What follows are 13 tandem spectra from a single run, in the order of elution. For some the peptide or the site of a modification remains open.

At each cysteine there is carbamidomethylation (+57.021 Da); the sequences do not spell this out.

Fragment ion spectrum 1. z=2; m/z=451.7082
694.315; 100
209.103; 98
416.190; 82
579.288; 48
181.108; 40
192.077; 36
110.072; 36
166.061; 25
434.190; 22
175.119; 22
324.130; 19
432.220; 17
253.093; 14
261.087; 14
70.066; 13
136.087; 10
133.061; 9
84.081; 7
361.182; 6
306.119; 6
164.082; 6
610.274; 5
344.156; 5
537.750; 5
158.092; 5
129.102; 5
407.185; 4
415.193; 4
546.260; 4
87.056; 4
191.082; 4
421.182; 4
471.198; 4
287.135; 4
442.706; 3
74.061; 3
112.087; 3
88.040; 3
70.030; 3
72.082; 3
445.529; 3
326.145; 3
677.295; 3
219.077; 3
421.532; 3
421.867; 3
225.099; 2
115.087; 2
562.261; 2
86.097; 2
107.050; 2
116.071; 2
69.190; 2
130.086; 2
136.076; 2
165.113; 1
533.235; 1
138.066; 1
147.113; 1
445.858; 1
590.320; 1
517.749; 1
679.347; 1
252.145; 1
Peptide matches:
#1 AHDGFAER: 85%
Annotation: 88.040 -> immonium D; 110.072 -> immonium H; 112.087 -> immonium R-NH3; 158.092 -> y1-NH3+; 175.119 -> y1+; 181.108 -> a2+; 191.082 -> b4++; 209.103 -> b2+; 225.099 -> HD-CO internal; 253.093 -> HD internal; 287.135 -> y2-NH3+; 306.119 -> b3-H2O+; 324.130 -> b3+; 407.185 -> y7-H2O++; 416.190 -> y7++; 442.706 -> precursor-H2O++; 562.261 -> y5-NH3+; 579.288 -> y5+; 677.295 -> y6-NH3+; 694.315 -> y6+

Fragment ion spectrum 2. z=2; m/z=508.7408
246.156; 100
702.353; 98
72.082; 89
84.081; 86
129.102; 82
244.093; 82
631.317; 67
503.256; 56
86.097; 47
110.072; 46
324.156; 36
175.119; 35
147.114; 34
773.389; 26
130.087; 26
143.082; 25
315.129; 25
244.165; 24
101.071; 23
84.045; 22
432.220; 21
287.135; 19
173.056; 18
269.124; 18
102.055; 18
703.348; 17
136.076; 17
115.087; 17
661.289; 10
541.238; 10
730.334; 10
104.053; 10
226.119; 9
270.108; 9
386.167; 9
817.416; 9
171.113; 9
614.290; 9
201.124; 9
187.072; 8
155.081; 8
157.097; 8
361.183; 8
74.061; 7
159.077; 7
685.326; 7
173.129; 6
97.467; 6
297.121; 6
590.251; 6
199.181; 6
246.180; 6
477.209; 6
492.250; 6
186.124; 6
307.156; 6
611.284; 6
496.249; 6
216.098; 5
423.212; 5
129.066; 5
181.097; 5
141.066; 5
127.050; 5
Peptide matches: none found

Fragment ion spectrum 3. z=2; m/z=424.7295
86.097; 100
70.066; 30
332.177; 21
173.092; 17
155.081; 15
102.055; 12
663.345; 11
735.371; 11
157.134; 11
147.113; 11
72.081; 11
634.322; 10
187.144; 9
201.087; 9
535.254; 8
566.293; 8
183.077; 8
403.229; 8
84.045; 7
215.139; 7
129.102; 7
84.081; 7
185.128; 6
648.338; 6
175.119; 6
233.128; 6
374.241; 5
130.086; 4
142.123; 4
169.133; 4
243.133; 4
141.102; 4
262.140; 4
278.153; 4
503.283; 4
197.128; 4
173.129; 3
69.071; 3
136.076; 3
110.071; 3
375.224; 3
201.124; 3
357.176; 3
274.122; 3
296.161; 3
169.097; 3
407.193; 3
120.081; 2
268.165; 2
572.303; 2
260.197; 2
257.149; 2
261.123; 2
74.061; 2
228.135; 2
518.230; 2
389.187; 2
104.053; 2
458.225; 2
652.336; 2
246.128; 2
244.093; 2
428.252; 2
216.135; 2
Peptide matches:
#1 ITVQEMK: 98%
Annotation: 72.081 -> immonium V; 74.061 -> immonium T; 84.045 -> immonium E-H2O; 84.081 -> immonium K-NH3; 86.097 -> immonium L/I; 102.055 -> immonium E; 104.053 -> immonium M; 129.102 -> y1-H2O+; 130.086 -> y1-NH3+; 147.113 -> y1+; 173.129 -> TV-CO internal; 187.144 -> a2+; 197.128 -> b2-H2O+; 201.124 -> TV internal; 215.139 -> b2+; 228.135 -> VQ internal; 278.153 -> y2+; 357.176 -> VQE internal; 389.187 -> y3-H2O+; 407.193 -> y3+; 458.225 -> TVQE internal; 518.230 -> y4-NH3+; 535.254 -> y4+; 634.322 -> y5+; 735.371 -> y6+

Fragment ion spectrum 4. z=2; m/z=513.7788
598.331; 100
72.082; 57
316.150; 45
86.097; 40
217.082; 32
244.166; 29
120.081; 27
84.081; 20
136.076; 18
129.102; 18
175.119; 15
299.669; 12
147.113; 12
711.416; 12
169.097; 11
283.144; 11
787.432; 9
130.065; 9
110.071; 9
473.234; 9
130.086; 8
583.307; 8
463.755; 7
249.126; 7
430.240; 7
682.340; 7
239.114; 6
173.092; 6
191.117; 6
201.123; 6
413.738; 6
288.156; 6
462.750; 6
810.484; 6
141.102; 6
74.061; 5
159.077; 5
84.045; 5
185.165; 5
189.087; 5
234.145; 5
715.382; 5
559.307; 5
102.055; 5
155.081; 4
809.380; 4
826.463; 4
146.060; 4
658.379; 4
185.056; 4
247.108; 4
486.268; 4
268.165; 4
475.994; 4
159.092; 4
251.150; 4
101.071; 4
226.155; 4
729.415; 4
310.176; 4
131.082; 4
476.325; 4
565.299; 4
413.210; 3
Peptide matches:
#1 TDVLPAPSAR: 45%
Annotation: 72.082 -> immonium V; 74.061 -> a1+; 86.097 -> immonium L/I; 131.082 -> SA-CO internal; 141.102 -> PA-CO internal; 159.077 -> SA internal; 169.097 -> PA internal; 175.119 -> y1+; 189.087 -> a2+; 217.082 -> b2+; 288.156 -> a3+; 299.669 -> y6++; 316.150 -> b3+; 413.210 -> y4-NH3+; 430.240 -> y4+; 598.331 -> y6+; 711.416 -> y7+; 810.484 -> y8+

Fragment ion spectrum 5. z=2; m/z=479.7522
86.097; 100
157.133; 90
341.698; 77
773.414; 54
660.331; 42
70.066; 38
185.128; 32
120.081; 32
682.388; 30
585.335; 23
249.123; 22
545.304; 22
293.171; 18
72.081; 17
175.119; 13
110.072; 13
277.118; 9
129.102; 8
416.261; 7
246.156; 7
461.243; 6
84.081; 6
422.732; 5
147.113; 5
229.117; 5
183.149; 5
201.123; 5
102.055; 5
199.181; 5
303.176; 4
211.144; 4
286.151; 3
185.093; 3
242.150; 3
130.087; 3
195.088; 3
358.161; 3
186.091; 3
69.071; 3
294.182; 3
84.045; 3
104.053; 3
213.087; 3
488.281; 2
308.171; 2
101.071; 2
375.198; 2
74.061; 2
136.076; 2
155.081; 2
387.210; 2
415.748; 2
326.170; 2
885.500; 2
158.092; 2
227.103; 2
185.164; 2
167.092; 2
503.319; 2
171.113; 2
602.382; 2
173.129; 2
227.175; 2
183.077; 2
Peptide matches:
#1 FEPPIEAR: 95%
Annotation: 70.066 -> immonium P; 84.045 -> immonium E-H2O; 86.097 -> immonium L/I; 102.055 -> immonium E; 120.081 -> immonium F; 158.092 -> y1-NH3+; 175.119 -> y1+; 183.149 -> PI-CO internal; 211.144 -> PI internal; 227.103 -> EP internal; 246.156 -> y2+; 249.123 -> a2+; 277.118 -> b2+; 293.171 -> y5++; 341.698 -> y6++; 375.198 -> y3+; 488.281 -> y4+; 585.335 -> y5+; 682.388 -> y6+

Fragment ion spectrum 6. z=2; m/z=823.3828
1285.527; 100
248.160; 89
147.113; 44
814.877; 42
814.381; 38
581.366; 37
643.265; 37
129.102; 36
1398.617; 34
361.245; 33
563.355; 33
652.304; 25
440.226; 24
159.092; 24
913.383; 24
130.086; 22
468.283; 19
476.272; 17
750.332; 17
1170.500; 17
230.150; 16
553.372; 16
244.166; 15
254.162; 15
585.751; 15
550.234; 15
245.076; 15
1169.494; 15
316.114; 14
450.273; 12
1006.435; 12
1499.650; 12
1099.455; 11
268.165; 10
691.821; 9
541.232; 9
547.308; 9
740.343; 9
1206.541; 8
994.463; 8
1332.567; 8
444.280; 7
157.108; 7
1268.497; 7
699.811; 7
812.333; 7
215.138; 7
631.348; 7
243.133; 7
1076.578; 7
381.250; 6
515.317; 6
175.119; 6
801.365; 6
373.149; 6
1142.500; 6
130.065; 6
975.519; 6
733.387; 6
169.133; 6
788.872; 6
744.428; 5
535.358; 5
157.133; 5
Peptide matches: no reliable match

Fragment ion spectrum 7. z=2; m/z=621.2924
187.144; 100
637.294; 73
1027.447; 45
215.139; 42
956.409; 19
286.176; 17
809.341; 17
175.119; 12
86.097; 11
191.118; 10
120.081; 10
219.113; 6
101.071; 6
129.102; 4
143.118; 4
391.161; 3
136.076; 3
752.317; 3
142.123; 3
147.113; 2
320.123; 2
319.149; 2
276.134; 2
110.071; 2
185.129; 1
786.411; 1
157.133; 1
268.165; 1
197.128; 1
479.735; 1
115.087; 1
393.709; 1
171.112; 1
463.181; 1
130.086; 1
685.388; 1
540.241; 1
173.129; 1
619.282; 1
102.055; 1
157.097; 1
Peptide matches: no confident match

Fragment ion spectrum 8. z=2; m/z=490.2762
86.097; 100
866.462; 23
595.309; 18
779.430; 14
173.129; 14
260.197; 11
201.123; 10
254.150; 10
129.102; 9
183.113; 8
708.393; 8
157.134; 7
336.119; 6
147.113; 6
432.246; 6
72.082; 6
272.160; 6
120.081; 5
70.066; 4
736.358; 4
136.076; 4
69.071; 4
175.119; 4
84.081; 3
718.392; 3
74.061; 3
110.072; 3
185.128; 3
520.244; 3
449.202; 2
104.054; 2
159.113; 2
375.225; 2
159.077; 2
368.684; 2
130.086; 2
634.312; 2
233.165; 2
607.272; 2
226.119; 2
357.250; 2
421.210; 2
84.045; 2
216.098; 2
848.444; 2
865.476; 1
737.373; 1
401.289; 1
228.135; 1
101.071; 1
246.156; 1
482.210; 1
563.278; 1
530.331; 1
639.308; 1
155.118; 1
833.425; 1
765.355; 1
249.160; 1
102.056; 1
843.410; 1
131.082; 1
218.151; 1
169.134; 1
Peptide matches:
#1 IYEAKDLK: 45%
Annotation: 84.045 -> immonium E-H2O; 84.081 -> immonium K-NH3; 86.097 -> immonium L/I; 102.056 -> immonium E; 129.102 -> y1-H2O+; 130.086 -> y1-NH3+; 136.076 -> immonium Y; 147.113 -> y1+; 249.160 -> a2+; 260.197 -> y2+; 375.225 -> y3+; 848.444 -> y7-H2O+; 866.462 -> y7+

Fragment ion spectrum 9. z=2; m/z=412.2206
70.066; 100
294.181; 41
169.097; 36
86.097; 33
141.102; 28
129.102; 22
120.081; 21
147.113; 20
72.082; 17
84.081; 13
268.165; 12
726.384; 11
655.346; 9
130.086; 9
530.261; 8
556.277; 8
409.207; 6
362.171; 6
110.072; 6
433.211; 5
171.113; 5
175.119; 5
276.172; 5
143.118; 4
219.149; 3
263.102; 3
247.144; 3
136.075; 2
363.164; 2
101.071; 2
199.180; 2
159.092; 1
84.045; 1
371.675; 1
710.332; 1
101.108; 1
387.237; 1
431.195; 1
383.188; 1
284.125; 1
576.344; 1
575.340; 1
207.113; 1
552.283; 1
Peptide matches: no reliable match

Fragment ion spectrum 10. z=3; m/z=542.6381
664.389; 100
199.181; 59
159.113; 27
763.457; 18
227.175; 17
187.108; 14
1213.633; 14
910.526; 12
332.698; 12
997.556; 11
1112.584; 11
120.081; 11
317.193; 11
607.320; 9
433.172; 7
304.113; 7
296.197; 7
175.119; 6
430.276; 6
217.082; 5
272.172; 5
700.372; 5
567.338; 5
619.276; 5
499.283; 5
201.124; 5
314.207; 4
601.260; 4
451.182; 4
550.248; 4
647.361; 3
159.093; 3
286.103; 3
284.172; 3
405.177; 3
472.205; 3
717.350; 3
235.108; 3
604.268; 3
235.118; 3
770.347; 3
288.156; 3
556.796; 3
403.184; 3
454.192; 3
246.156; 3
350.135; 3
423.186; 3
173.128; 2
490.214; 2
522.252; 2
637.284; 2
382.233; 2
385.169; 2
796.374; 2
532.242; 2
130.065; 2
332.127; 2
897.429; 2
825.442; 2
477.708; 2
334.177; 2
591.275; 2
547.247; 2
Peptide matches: not identified

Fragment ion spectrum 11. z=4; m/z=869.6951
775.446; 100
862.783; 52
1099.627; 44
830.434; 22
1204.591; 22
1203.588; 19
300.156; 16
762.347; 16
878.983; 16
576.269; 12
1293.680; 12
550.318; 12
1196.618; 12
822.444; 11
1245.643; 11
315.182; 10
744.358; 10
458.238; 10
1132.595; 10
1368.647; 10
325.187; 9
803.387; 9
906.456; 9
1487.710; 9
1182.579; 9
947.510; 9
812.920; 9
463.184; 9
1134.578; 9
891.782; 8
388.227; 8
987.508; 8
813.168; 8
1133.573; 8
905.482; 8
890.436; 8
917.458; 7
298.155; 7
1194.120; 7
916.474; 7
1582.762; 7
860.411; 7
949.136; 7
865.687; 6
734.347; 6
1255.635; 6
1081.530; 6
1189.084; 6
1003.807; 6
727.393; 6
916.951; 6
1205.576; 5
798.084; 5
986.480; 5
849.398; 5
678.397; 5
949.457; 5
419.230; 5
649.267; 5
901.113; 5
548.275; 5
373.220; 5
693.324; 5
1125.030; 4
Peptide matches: unidentified

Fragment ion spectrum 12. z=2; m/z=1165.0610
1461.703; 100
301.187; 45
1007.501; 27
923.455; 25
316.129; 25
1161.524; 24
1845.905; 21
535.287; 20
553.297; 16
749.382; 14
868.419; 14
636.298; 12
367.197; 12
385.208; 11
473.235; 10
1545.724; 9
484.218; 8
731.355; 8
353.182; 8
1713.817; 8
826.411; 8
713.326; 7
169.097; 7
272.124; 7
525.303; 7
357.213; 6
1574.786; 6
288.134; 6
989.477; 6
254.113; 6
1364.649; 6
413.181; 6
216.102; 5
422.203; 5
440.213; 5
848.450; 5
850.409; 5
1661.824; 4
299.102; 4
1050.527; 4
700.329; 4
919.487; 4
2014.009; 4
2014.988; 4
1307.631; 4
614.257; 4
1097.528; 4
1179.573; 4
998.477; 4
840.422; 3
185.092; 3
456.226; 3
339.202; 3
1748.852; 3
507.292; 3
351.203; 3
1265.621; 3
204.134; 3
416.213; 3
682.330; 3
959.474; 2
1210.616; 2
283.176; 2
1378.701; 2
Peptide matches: not identified

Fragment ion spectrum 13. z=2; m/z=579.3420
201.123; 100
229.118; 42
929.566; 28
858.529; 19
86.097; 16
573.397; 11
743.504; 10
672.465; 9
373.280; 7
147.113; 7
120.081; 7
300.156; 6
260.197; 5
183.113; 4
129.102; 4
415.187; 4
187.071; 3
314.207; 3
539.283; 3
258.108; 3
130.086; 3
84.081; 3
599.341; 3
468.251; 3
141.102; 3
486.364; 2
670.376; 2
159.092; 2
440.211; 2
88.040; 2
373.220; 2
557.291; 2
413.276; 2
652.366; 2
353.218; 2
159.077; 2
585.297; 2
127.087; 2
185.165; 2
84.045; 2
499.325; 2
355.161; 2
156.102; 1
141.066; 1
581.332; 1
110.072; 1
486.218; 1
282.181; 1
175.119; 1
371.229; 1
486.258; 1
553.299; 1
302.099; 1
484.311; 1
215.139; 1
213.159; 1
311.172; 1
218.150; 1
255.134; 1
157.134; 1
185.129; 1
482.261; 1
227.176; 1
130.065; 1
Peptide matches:
#1 LSELNDLLLK: 85%
Annotation: 84.045 -> immonium E-H2O; 84.081 -> immonium K-NH3; 86.097 -> immonium L/I; 88.040 -> immonium D; 129.102 -> y1-H2O+; 130.086 -> y1-NH3+; 147.113 -> y1+; 183.113 -> b2-H2O+; 201.123 -> b2+; 227.176 -> LL internal; 229.118 -> DL internal; 260.197 -> y2+; 373.280 -> y3+; 486.364 -> y4+; 539.283 -> b5-H2O+; 557.291 -> b5+

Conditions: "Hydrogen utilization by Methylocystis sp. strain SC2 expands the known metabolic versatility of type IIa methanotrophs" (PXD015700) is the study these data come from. The analysed material came from Methylocystis hydrogenophila. Recorded for this sample: strain: SC2; material: cells. Enzymatic digestion was performed using trypsin. The mass spectrometer used for acquisition was Q Exactive.